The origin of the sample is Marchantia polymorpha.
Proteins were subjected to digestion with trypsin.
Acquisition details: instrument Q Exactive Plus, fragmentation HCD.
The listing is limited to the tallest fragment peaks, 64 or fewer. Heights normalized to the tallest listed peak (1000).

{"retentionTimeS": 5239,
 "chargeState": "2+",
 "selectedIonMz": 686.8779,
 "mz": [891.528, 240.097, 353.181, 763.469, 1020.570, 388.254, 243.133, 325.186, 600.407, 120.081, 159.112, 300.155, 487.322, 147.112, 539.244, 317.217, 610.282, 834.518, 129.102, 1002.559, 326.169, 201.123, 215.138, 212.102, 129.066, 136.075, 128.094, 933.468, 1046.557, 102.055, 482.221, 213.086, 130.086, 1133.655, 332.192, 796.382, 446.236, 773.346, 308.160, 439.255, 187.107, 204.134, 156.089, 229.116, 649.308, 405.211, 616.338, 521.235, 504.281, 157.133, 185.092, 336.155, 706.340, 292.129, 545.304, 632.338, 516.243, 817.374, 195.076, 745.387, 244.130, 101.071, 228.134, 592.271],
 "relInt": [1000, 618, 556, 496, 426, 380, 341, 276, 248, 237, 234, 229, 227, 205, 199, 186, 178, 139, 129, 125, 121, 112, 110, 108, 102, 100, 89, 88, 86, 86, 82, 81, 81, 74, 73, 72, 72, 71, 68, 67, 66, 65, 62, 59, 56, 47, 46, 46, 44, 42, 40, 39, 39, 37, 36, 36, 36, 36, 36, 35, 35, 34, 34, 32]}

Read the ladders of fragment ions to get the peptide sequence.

The precursor, m/z 686.8779 with charge state 2+, has neutral mass 1371.741 Da.

y series | from C-terminus | start H2O + H+ (19.018):
y1 147.112: +128.094 = K
y3 317.217: +170.105 = maybe A + V, or G + L/I; order not shown
y4 388.254: +71.037 = A
y5 487.322: +99.068 = V
y6 600.407: +113.085 = L/I
y7 763.469: +163.062 = Y
y ion 891.528: +128.059 = maybe Q, or A + G; order not shown
y ion 1020.570: +129.042 = E
y ion 1133.655: +113.085 = L/I
Intact peptide (MH+) less the final y ion: 239.09 = a stretch of undetermined residues

We read the b series from the N-terminus, starting from a proton (1.007):
b ion 240.097: +239.090 = a stretch of undetermined residues
b ion 353.181: +113.084 = L/I
b ion 482.221: +129.040 = E
b ion 539.244: +57.023 = G
b ion 610.282: +71.038 = A
b ion 773.346: +163.064 = Y

These singly charged ions give only part of the sequence: [gap 239.090]LEGAYLVA[gap 170.105]K. Read L as L or I.

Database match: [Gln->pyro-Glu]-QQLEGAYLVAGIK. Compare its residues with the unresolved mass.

239.090 = [Gln->pyro-Glu]-QQ (calculated 239.091)
170.105 = GI (calculated 170.106)
Total: 1371.740 Da calculated, 1371.741 Da from the precursor.

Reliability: 99%
Assignments: 891.53: y9; 240.10: b2; 353.18: b3; 763.47: y7; 1020.57: y10; 388.25: y4; 243.13: internal-LE; 325.19: a3; 600.41: y6; 300.16: internal-LEG; 487.32: y5; 147.11: y1; 539.24: b5; 317.22: y3; 610.28: b6; 129.10: y1-H2O; 1002.56: y10-H2O; 215.14: internal-LE-CO; 212.10: a2; 129.07: internal-GA; 136.08: Y immonium; 102.06: E immonium; 482.22: b4; 130.09: y1-NH3; 1133.66: y11; 773.35: b7; 405.21: internal-GAYL; 521.24: b5-H2O; 336.16: b3-NH3; 292.13: internal-GAY; 101.07: Q immonium; 228.13: internal-VAG; 592.27: b6-H2O
Probably mixed in: DPILVQMEDLAK [z=2] - 213.09: b2; 326.17: b3; 439.26: b4; 706.34: y6; 933.47: y8; 1046.56: y9